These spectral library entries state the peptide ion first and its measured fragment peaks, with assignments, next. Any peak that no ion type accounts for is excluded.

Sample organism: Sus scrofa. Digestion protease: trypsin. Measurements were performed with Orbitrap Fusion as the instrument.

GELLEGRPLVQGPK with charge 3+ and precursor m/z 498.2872
129.102 12 y1-H2O
130.086 6 y1-NH3
147.113 7 y1
159.076 26 a2
187.071 27 b2
244.166 9 y2
300.156 12 b3
301.188 11 y3
412.223 6 y4-NH3
476.292 42 y9++
531.805 7 y10-H2O++
540.813 79 y10++
597.356 100 y11++
653.898 98 y12++
738.454 12 y7
Posterior probability: 0.99